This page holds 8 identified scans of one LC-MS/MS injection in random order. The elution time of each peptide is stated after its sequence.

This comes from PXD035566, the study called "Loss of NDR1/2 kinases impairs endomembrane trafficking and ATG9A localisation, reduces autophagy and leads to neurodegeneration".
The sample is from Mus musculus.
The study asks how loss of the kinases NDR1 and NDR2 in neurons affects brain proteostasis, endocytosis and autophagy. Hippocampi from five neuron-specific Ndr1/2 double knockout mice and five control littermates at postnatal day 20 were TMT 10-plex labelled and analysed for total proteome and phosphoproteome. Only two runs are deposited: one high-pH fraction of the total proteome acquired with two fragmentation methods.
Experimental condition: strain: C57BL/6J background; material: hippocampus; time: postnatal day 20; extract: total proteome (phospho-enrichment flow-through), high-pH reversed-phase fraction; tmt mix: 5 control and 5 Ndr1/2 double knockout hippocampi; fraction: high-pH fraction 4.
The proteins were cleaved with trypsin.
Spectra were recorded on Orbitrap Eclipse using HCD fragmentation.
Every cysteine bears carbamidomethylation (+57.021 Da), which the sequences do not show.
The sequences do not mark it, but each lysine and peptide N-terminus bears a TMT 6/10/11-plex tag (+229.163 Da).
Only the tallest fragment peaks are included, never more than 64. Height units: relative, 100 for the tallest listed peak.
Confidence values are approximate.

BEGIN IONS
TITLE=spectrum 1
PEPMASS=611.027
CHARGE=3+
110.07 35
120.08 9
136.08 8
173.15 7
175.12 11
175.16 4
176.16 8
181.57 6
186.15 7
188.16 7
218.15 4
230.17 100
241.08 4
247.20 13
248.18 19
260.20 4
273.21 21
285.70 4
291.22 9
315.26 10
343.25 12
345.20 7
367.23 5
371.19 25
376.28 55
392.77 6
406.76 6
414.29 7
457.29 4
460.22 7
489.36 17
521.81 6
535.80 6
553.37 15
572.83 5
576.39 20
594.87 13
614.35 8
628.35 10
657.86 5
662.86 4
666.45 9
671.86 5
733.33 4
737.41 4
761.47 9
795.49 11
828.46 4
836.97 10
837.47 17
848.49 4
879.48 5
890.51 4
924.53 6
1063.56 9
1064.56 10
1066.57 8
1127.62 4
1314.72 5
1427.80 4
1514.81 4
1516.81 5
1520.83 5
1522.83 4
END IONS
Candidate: LARLEEEGQSLK
Probability correct: 0.99
Other possibilities: none
Peak identities:
intact tag 230.17
b3^2 285.70
a1 315.26
b1 343.25
y1 376.28
b5^2 406.76
b2 414.29
y2 489.36
b7^2 535.80
b3-17 553.37
y3 576.39
b9^2 628.35
b10-18^2 662.86
b4-17 666.45
b10^2 671.86
y5 761.47
b5-17 795.49
y6 890.51
b6-17 924.53
b8 1127.62
Recorded at 80.2 min

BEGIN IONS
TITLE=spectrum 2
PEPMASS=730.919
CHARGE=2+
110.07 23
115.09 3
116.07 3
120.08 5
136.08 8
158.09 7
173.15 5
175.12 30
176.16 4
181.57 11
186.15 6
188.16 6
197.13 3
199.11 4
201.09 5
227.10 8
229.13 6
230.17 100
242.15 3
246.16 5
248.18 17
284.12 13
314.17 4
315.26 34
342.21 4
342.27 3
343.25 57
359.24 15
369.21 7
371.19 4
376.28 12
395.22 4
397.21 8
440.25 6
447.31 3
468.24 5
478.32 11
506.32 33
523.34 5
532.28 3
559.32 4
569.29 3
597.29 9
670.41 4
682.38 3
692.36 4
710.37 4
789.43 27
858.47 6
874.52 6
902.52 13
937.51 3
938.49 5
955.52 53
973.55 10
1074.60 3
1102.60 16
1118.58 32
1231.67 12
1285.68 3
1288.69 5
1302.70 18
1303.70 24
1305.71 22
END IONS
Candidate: LYPEGLAQ(+0.98)LAR
Probability correct: 0.99
Other possibilities: none
Peak identities:
immonium Y 136.08
y1-17 158.09
y1 175.12
PE-28 internal 199.11
AQ(+0.98) internal 201.09
PE internal 227.10
y2-17 229.13
intact tag 230.17
GLA internal 242.15
y2 246.16
PEG internal 284.12
LAQ(+0.98) internal 314.17
a1 315.26
y3-17 342.21
b1 343.25
y3 359.24
EGLA internal 371.19
PEGL internal 397.21
PEGLA internal 468.24
a2 478.32
b2 506.32
y5 559.32
PEGLAQ(+0.98) internal 597.29
b5 789.43
y8 858.47
a6 874.52
b6 902.52
y9-18 937.51
y9-17 938.49
y9 955.52
b7 973.55
a8 1074.60
b8 1102.60
y10 1118.58
Recorded at 113.4 min

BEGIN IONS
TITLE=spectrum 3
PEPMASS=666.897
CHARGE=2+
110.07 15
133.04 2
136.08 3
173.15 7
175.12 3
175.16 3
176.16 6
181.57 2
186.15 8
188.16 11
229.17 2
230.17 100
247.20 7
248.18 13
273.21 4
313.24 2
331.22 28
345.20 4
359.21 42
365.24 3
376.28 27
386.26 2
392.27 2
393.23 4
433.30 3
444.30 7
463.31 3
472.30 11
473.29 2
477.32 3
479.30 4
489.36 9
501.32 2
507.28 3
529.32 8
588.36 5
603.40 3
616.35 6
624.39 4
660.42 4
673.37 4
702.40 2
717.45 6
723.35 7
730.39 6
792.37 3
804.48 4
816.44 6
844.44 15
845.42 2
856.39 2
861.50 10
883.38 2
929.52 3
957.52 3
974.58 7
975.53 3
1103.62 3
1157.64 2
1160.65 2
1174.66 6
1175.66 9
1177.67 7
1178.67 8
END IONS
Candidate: ELGSGGNLK
Probability correct: 0.99
Other possibilities: none
Peak identities:
intact tag 230.17
a1 331.22
b1 359.21
y1 376.28
a2 444.30
b2 472.30
y2 489.36
a3 501.32
b3 529.32
a4 588.36
y3 603.40
b4 616.35
y4 660.42
b5 673.37
a6 702.40
y5 717.45
b6 730.39
y6 804.48
a7 816.44
b7 844.44
y7 861.50
a8 929.52
b8 957.52
y8 974.58
Recorded at 52.5 min

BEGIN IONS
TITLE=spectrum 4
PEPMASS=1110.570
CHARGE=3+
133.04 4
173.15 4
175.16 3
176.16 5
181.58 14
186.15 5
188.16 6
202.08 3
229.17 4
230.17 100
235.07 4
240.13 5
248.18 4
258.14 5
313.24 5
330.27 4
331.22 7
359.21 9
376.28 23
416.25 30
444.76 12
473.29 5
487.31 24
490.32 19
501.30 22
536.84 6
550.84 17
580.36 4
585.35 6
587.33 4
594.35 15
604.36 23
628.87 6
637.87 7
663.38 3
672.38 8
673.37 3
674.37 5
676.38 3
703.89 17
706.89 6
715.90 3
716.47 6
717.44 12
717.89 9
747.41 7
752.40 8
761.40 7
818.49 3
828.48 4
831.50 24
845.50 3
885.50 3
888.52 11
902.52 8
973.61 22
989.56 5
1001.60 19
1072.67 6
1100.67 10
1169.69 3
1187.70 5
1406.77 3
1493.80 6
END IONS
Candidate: EKN(+0.98)GLVSSCSVTGVM(+15.99)SDNSGQLNNK
Probability correct: 0.99
Other possibilities: none
Peak identities:
immonium C(cam) 133.04
NS internal 202.08
intact tag 230.17
M(+15.99)S internal 235.07
VTG-18 internal 240.13
VTG internal 258.14
a1 331.22
b1 359.21
y1 376.28
b3^2 416.25
b4^2 444.76
y2-17 473.29
y2 490.32
b5^2 501.30
b6^2 550.84
b7-18^2 585.35
y3-17 587.33
b7^2 594.35
y3 604.36
b8-18^2 628.87
b8^2 637.87
b2 716.47
y4 717.44
b9^2 717.89
b10-18^2 752.40
b10^2 761.40
y5-17 828.48
b3 831.50
y5 845.50
y6-17 885.50
b4 888.52
y6 902.52
a5 973.61
y7 989.56
b5 1001.60
a6 1072.67
b6 1100.67
b7-18 1169.69
b7 1187.70
Recorded at 69.9 min

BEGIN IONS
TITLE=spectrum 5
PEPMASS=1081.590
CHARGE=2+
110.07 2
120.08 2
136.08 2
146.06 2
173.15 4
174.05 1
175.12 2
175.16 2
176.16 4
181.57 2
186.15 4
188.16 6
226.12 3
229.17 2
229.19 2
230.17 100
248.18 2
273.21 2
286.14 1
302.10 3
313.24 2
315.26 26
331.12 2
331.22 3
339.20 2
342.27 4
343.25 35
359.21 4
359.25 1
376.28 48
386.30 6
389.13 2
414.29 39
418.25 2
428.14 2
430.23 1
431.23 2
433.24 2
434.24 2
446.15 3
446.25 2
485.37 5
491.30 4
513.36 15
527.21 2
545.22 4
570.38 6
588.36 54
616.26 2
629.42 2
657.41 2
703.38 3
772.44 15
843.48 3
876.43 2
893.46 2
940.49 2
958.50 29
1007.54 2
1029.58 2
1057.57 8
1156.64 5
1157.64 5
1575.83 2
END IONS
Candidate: IAVGSDADVVIW(+3.99)DPDK
Probability correct: 0.90
Other possibilities: none
Peak identities:
intact tag 230.17
ADV internal 286.14
DAD internal 302.10
a1 315.26
GSDA internal 331.12
b1 343.25
y1-17 359.25
y1 376.28
a2 386.30
SDAD internal 389.13
b2 414.29
a3 485.37
y2 491.30
b3 513.36
b4 570.38
y3 588.36
a5 629.42
b5 657.41
y4 703.38
b6 772.44
b7 843.48
y5-17 876.43
y5 893.46
b8-18 940.49
b8 958.50
a9 1029.58
b9 1057.57
b10 1156.64
b10 M+1 1157.64
Recorded at 124.9 min

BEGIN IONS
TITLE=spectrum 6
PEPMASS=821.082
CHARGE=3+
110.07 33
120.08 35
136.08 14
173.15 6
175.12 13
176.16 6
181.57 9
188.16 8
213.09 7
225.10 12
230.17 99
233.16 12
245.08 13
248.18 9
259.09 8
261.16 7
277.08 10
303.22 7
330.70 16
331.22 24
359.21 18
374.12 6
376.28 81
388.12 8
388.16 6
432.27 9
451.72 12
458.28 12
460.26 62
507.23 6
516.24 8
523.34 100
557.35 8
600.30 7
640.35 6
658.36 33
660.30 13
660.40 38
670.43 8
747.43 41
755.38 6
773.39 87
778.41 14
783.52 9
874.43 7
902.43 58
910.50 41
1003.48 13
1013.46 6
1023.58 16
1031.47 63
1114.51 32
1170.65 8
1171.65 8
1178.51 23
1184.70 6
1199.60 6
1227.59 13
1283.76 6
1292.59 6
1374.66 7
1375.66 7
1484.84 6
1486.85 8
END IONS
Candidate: TQ(+0.98)PTDEEM(+15.99)LFIYSHFK
Probability correct: 0.99
Other possibilities: none
Peak identities:
immonium H 110.07
immonium F 120.08
immonium Y 136.08
SH internal 225.10
intact tag 230.17
LF-28 internal 233.16
DE internal 245.08
EE internal 259.09
LF internal 261.16
EM(+15.99) internal 277.08
a1 303.22
y3^2 330.70
b1 331.22
DEE internal 374.12
y1 376.28
YSH internal 388.16
a2 432.27
b2 460.26
y2 523.34
b4-18 640.35
b4 658.36
y3 660.40
y4 747.43
b5-18 755.38
b5 773.39
a6 874.43
b6 902.43
y5 910.50
a7 1003.48
b7-18 1013.46
y6 1023.58
b7 1031.47
b8-64 1114.51
y7 1170.65
y7 M+1 1171.65
b8 1178.51
b9-64 1227.59
b10-64 1374.66
b10-64 M+1 1375.66
Recorded at 111.4 min

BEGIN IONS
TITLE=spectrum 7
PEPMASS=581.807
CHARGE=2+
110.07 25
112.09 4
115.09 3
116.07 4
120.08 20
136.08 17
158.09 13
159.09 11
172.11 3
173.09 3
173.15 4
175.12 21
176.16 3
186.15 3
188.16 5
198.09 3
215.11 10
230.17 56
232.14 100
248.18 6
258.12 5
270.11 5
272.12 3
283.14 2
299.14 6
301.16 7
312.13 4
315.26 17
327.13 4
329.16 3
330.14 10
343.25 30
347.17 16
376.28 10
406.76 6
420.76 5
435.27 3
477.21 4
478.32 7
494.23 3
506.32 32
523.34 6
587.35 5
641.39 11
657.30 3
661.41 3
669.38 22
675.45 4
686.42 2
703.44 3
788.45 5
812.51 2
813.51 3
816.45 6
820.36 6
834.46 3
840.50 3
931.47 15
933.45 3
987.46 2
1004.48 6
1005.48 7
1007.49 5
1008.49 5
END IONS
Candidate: LYYFN(+0.98)GR
Probability correct: 0.99
Other possibilities: none
Peak identities:
immonium R-17 112.09
immonium F 120.08
immonium Y 136.08
y1-17 158.09
y1 175.12
y2-17 215.11
intact tag 230.17
y2 232.14
YY-28 internal 299.14
a1 315.26
YY internal 327.13
y5^2 329.16
y3-17 330.14
b1 343.25
y3 347.17
y4-17 477.21
a2 478.32
y4 494.23
b2 506.32
a3 641.39
y5 657.30
b3 669.38
a4 788.45
b4 816.45
y6 820.36
b5 931.47
Recorded at 91.9 min

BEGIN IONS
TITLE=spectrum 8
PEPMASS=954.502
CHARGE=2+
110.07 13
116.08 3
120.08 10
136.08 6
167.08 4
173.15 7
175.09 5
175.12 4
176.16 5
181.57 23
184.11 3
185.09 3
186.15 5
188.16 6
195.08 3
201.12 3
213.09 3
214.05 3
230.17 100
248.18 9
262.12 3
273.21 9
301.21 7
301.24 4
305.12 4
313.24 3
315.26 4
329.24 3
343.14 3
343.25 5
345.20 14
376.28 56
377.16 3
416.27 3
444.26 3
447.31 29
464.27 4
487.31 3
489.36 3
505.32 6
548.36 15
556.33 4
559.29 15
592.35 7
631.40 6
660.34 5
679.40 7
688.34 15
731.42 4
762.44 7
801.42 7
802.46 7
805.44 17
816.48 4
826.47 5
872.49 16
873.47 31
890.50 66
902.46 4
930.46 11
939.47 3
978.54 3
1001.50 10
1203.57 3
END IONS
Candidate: DVDEIEAW(+15.99)ISEK
Probability correct: 0.90
Other possibilities: none
Peak identities:
intact tag 230.17
b1 345.20
y1 376.28
a2 416.27
b2 444.26
y2-18 487.31
y2 505.32
b3 559.29
y3 592.35
a4 660.34
b4 688.34
b5 801.42
a6 902.46
b6 930.46
y6 978.54
b7 1001.50
b8 1203.57
Recorded at 139.3 min